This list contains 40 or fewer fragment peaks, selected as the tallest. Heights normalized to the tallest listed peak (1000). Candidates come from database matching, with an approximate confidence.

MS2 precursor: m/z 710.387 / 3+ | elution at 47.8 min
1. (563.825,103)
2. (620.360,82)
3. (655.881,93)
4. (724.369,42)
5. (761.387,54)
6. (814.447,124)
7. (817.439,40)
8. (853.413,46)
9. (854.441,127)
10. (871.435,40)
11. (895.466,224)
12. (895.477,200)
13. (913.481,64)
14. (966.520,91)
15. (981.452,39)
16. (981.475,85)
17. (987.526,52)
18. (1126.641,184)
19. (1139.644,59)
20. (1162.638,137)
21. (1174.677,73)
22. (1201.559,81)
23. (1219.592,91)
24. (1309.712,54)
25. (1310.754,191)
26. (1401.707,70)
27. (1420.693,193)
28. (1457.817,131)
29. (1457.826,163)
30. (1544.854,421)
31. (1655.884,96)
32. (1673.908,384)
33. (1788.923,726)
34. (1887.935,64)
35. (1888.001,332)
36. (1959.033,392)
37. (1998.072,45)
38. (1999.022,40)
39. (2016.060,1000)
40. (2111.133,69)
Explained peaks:
m/z 814.447: y7
m/z 1126.641: y10 +GRV
m/z 563.825: y10++
m/z 620.360: y11++ +I
m/z 1310.754: y12 +A
m/z 655.881: y12++
m/z 1457.826: y13 +F
m/z 1544.854: y14 +S
m/z 1673.908: y15 +E
m/z 1788.923: y16 +D
m/z 1888.001: y17 +V
m/z 1959.033: y18 +A
m/z 2016.060: y19 +G
m/z 1655.884: y15-H2O
m/z 1998.072: y19-H2O
m/z 1999.022: y19-NH3
Sequences that fit:
* IGAVDESFAIGRVPESLVNR [firm]
Modified residues: none
Elemental formula: C93H153N27O30
Backbone bonds with an ion: 11 of 19
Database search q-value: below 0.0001

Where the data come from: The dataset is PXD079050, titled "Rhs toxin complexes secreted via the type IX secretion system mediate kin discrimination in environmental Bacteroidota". Source organism: Chryseobacterium nematophagum. The sample: material: culture supernatant (secreted proteins); time: overnight culture; extract: TCA precipitation. Digestion enzyme: trypsin. Acquisition instrument: timsTOF HT.